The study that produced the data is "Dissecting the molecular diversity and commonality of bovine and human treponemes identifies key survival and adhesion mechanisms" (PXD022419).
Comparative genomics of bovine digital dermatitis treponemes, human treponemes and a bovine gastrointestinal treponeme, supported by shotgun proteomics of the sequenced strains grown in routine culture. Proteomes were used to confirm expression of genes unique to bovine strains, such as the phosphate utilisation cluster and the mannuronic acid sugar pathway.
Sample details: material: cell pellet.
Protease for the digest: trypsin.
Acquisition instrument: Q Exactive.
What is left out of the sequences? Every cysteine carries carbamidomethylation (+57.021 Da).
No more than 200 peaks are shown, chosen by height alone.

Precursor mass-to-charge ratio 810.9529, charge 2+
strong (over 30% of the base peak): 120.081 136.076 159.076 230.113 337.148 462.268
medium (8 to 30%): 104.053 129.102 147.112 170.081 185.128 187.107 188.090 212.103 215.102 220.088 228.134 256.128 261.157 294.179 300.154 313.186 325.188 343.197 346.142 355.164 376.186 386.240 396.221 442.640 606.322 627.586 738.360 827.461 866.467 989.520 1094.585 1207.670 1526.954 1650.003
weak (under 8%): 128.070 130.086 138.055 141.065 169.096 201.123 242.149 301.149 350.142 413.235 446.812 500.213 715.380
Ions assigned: y1 at 147.11, y2 at 294.18, y4 at 462.27, y6 at 606.32, y8 at 866.47, y10 at 1094.59, y11 at 1207.67, b2 at 159.08, b3 at 230.11, b4 at 343.20, y1-H2O at 129.10, y1-NH3 at 130.09, b2-H2O at 141.07, b3-H2O at 212.10, b4-H2O at 325.19, b5-H2O at 396.22, internal-PA at 169.10, internal-AL at 185.13, internal-GAL at 242.15, internal-SPA at 256.13, internal-IF at 261.16, internal-AID at 300.15, internal-GALA at 313.19, internal-DIF at 376.19, internal-LAID at 413.24, immonium F at 120.08
Sequences that fit:
1) TGALAIDIFLGSPAFK (99%)
Mods: none
Molecular formula: C77H121N17O21
Source protein: Peptidase Do (HMPREF9195_00535, A0AA87NSB3)
Residues: 327-342